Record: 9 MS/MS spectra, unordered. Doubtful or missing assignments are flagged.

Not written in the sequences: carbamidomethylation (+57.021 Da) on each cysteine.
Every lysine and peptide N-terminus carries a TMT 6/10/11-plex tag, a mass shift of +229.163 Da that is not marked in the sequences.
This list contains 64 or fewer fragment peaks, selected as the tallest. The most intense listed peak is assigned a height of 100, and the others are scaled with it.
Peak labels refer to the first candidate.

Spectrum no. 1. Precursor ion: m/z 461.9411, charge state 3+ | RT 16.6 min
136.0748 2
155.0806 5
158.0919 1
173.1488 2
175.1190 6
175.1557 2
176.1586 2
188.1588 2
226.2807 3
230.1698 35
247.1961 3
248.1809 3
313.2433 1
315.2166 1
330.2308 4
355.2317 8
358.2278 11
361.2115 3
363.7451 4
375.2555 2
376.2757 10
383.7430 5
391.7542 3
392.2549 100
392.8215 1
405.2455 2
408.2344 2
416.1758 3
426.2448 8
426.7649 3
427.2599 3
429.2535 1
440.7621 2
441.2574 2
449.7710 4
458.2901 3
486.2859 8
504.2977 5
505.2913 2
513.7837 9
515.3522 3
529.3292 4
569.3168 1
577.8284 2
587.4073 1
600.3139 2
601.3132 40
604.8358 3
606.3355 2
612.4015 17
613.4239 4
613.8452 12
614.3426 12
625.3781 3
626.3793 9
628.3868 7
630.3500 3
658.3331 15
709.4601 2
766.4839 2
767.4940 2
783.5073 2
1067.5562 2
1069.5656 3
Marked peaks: int. GP 155.0806 | intact tag 230.1698 | y3++ 315.2166 | a1 330.2308 | y4-NH3++ 355.2317 | b1 358.2278 | y4++ 363.7451 | y1 376.2757 | y5-NH3++ 383.7430 | y5++ 392.2549 | int. GPPR 408.2344 | y6-NH3++ 441.2574 | y6++ 449.7710 | a2 458.2901 | b2 486.2859 | y7-NH3++ 505.2913 | y2-NH3 515.3522 | b3 601.3132 | y3-NH3 612.4015 | b4 658.3331 | y4-NH3 709.4601 | y5-NH3 766.4839 | y5 783.5073
Possible sequences:
1) QQN[+0.9840]GPPRK - almost certain, 99%
Protein: PDZ and LIM domain protein 5 (PDLIM5, Q96HC4)

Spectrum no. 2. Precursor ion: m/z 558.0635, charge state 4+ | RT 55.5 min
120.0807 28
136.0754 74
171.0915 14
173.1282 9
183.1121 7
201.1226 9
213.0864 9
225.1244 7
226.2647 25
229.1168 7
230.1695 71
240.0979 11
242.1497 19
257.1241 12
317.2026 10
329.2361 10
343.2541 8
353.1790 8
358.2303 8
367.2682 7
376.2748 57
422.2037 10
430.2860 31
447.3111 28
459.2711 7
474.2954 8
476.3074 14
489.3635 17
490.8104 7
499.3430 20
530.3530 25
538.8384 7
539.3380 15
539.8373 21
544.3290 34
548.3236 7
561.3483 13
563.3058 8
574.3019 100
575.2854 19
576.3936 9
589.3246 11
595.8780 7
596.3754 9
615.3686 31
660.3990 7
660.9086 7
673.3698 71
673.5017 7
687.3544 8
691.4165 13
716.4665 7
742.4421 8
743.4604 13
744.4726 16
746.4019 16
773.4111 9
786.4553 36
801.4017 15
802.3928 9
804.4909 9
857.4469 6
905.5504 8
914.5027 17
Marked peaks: intact tag 230.1695 | int. AN[-17.0265]A 240.0979 | b1 358.2303 | y1 376.2748 | y2-NH3 430.2860 | y2 447.3111 | b2 459.2711 | y3 544.3290 | b3 574.3019 | y4 615.3686 | b4 673.3698 | y5 746.4019 | b5 786.4553 | y6-NH3 857.4469 | b6 914.5027
Possible sequences:
1) QTDVLQQLSIQMAN[-17.0265]AK - more likely than not, 70%

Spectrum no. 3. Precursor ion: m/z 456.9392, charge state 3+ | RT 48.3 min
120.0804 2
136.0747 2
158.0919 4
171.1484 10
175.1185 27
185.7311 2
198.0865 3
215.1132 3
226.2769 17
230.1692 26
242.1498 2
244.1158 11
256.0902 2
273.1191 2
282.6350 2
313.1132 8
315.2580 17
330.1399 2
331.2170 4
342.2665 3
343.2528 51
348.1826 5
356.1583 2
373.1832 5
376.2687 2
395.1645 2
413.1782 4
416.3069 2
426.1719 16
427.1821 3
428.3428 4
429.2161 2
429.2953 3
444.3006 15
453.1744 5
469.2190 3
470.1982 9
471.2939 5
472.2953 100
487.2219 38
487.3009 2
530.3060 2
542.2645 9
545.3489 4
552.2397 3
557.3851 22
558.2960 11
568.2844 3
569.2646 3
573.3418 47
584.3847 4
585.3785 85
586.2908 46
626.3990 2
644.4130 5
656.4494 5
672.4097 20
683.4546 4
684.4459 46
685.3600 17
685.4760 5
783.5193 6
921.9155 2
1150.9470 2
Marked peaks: y1-NH3 158.0919 | y1 175.1185 | int. GT[-18.0106]G 198.0865 | intact tag 230.1692 | y5++ 244.1158 | int. T[-18.0106]GD 256.0902 | y2-NH3 273.1191 | int. GT[-18.0106]GD 313.1132 | a1 315.2580 | y3-NH3 330.1399 | b1 343.2528 | y4-NH3 413.1782 | a2 444.3006 | y5-NH3 470.1982 | b2 472.2953 | y5 487.2219 | a3 557.3851 | y6-H2O 568.2844 | y6-NH3 569.2646 | b3 585.3785 | y6 586.2908 | a4 656.4494 | b4 684.4459 | y7 685.3600 | b5 783.5193
Possible sequences:
1) IEIVVVGT[-18.0106]GDR - highly likely, 90%
Protein: NADH dehydrogenase [ubiquinone] 1 alpha subcomplex assembly factor 3 (NDUFAF3, Q9BU61)

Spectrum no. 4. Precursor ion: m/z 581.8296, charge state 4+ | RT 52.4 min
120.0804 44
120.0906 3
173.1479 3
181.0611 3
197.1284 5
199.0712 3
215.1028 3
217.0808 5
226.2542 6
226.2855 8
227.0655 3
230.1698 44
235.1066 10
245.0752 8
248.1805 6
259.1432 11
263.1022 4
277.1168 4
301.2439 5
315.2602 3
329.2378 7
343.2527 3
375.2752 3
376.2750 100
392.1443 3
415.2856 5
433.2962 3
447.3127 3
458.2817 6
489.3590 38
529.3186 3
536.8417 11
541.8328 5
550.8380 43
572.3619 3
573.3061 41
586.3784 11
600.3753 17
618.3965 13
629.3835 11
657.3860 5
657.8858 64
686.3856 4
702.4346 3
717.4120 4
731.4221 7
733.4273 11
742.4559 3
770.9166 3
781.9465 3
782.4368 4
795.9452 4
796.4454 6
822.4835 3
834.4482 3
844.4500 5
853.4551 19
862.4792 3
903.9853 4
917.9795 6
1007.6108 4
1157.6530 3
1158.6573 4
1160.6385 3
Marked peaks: immonium F 120.0804 | int. VD 215.1028 | int. ED-CO 217.0808 | int. ED-H2O 227.0655 | intact tag 230.1698 | int. DF-CO 235.1066 | int. ED 245.0752 | int. DF 263.1022 | int. FE 277.1168 | a1 301.2439 | b1 329.2378 | y1 376.2750 | int. DFE 392.1443 | int. GK 415.2856 | b2 458.2817 | y2 489.3590 | b6-H2O++ 541.8328 | b6++ 550.8380 | int. KVD 572.3619 | b3 573.3061 | b7++ 600.3753 | y3 618.3965 | int. GKVD 629.3835 | b8++ 657.8858 | b4 686.3856 | b9++ 731.4221 | y4 733.4273 | y9-H2O++ 781.9465 | y9-NH3++ 782.4368 | b10++ 795.9452 | b10++ isotope 796.4454 | y5-H2O 844.4500 | b11++ 853.4551 | y5 862.4792 | b12++ 917.9795
Possible sequences:
1) VEDLGKVDFEDEIK picked at isotope +1 - almost certain, 99%
Protein: WD repeat-containing protein 48 (WDR48, Q8TAF3)

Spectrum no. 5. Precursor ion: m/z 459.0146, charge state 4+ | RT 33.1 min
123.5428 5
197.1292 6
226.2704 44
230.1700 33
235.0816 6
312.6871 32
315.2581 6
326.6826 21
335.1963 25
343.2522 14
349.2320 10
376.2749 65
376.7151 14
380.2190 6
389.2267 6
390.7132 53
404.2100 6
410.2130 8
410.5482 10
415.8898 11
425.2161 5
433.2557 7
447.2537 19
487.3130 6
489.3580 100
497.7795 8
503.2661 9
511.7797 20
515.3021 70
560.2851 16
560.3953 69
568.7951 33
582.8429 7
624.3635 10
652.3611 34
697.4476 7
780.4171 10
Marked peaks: intact tag 230.1700 | a1 315.2581 | b4++ 326.6826 | b1 343.2522 | y4++ 349.2320 | y1 376.2749 | b5++ 390.7132 | b9+++ 425.2161 | b6++ 447.2537 | a3 487.3130 | y2 489.3580 | b7-NH3++ 503.2661 | b7++ 511.7797 | b3 515.3021 | b8-NH3++ 560.2851 | y3 560.3953 | b8++ 568.7951 | a4 624.3635 | b4 652.3611 | y4 697.4476 | b5 780.4171
Possible sequences:
1) LN[+0.9840]GHQLENHALK - highly likely, 95%
Protein: Insulin-like growth factor 2 mRNA-binding protein 1 (IGF2BP1, Q9NZI8)

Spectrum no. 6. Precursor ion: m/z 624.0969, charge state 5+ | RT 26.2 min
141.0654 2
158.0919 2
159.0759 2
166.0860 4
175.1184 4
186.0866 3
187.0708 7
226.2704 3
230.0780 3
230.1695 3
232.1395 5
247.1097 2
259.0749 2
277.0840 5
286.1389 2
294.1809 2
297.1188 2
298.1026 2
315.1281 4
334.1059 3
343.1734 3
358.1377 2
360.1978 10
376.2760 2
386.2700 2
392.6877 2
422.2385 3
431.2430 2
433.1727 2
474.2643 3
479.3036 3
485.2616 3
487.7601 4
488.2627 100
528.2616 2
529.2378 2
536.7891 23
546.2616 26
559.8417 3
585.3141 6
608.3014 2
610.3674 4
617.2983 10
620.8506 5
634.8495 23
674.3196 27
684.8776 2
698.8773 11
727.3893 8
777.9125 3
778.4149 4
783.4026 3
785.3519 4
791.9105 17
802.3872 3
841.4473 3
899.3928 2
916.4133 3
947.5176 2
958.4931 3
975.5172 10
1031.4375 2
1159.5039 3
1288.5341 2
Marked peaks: y1-NH3 158.0919 | int. GE-CO 159.0759 | y1 175.1184 | int. QG 186.0866 | int. GE 187.0708 | int. DN 230.0780 | intact tag 230.1695 | y2 232.1395 | int. VM[+15.9949] 247.1097 | int. M[+15.9949]E-H2O 259.0749 | int. M[+15.9949]E 277.0840 | int. GEV 286.1389 | int. PPV 294.1809 | int. QGE-H2O 297.1188 | int. QGE 315.1281 | int. M[+15.9949]EG 334.1059 | y3-NH3 343.1734 | int. DNQ 358.1377 | y3 360.1978 | b1 386.2700 | y8-H2O++ 392.6877 | b5-H2O++ 422.2385 | b5++ 431.2430 | int. GEVM[+15.9949] 433.1727 | b6++ 488.2627 | y5-NH3 529.2378 | b7++ 536.7891 | y5 546.2616 | b8++ 585.3141 | int. PPVQGE 608.3014 | y6 617.2983 | b9++ 634.8495 | y7 674.3196 | b10++ 698.8773 | b11++ 727.3893 | b12-NH3++ 783.4026 | y8-NH3 785.3519 | b12++ 791.9105 | b13++ 841.4473 | y9-NH3 899.3928 | y9 916.4133 | a6 947.5176 | b6-NH3 958.4931 | b6 975.5172 | y10 1031.4375 | y12 1159.5039
Possible sequences:
1) RPQYSNPPVQGEVM[+15.9949]EGADNQGAGEQGR - almost certain, 99%
Protein: Y-box-binding protein 1 (YBX1, P67809)

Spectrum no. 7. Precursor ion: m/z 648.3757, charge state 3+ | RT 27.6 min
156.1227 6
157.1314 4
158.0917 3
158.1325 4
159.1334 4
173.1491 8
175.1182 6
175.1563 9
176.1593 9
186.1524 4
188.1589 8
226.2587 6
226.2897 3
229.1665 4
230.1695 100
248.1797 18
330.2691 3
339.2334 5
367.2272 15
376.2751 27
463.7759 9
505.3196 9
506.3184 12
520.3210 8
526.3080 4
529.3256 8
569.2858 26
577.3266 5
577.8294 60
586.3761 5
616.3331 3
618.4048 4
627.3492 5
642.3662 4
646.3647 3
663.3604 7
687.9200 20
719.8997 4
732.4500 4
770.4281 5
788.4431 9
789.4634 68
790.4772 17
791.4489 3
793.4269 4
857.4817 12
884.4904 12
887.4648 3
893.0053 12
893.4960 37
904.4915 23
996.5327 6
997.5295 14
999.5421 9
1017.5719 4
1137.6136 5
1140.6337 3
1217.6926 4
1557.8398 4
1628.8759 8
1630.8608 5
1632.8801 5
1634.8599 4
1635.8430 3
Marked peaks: intact tag 230.1695 | a1 339.2334 | b1 367.2272 | y1 376.2751 | b4++ 463.7759 | y2 505.3196 | b5++ 520.3210 | b3 569.2858 | b6++ 577.8294 | int. DKL 586.3761 | y3 618.4048 | precursor-H2O+++ 642.3662 | b8++ 663.3604 | y8++ 687.9200 | b9++ 719.8997 | y4 732.4500 | y5 789.4634 | y6-NH3 887.4648 | y6 904.4915 | y7 1017.5719 | b6-NH3 1137.6136
Possible sequences:
1) HSDKLN[+0.9840]GNLEK - almost certain, 99%
Protein: Kinesin-like protein KIF11 (KIF11, P52732)

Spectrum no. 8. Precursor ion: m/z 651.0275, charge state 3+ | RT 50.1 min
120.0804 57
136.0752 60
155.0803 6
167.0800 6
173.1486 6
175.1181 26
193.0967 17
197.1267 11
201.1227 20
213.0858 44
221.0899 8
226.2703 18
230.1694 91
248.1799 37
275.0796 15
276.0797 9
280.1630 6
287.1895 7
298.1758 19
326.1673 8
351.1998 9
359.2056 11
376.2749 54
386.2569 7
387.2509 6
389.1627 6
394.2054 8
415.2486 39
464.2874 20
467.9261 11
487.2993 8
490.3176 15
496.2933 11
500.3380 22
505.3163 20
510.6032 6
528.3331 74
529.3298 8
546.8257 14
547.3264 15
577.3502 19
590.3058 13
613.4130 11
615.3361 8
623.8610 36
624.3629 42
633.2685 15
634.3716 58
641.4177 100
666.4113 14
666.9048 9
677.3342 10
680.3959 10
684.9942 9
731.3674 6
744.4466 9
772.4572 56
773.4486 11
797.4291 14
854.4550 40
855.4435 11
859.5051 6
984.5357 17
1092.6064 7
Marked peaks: immonium Y 136.0752 | int. GY-CO 193.0967 | int. PN[+0.9840] 213.0858 | int. GY 221.0899 | intact tag 230.1694 | b1 287.1895 | y1 376.2749 | a2 387.2509 | b2 415.2486 | y2 490.3176 | a3 500.3380 | b3 528.3331 | y3 577.3502 | y4 634.3716 | b4 641.4177 | b5 772.4572 | y5 797.4291 | y6 854.4550 | b7 984.5357
Possible sequences:
1) GQILMPN[+0.9840]IGYGSNK - highly likely, 95%
Protein: Large ribosomal subunit protein eL32 (RPL32, P62910)

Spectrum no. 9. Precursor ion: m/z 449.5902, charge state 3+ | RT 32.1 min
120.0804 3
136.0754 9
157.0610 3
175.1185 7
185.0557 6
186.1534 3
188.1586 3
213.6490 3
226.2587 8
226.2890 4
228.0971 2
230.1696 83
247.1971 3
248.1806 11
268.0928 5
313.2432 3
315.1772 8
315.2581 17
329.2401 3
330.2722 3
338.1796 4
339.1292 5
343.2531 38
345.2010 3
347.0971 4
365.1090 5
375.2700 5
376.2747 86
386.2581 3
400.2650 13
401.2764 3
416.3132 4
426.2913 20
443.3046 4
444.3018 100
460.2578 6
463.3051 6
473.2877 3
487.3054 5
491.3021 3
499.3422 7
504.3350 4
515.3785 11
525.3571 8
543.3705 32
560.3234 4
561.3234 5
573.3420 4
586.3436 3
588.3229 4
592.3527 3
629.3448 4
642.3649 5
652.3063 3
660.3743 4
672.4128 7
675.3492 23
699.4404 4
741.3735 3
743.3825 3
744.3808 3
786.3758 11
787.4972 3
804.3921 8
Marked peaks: int. DS[-18.0106]-CO 157.0610 | int. DS[-18.0106] 185.0557 | intact tag 230.1696 | a1 315.2581 | y4++ 338.1796 | b1 343.2531 | y1 376.2747 | b2-H2O 426.2913 | b2 444.3018 | y2-H2O 473.2877 | y2 491.3021 | a3 515.3785 | b3-H2O 525.3571 | b3 543.3705 | y3 560.3234 | b4 672.4128 | y4 675.3492 | y5-H2O 786.3758 | y5 804.3921
Possible sequences:
1) ITVEDS[-18.0106]DK - more likely than not, 65%
2) ITVED[-18.0106]SDK - less likely, 15%
3) ITVEDSD[-18.0106]K - less likely, 5%
The site of the modification is ambiguous.
Protein: Mitochondrial disaggregase (CLPB, Q9H078)

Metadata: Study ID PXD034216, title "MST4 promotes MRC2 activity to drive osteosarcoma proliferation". Sampled organism(s): Homo sapiens. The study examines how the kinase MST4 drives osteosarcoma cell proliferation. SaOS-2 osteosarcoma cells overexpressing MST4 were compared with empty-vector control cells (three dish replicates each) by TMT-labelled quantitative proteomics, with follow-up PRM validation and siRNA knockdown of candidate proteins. The sample: strain: SaOS-2; material: osteosarcoma cells; tmt mix: MST4 overexpression and empty vector control, three replicates each. The protease here was trypsin. The instrument in this experiment was Orbitrap Fusion; ions were fragmented by HCD.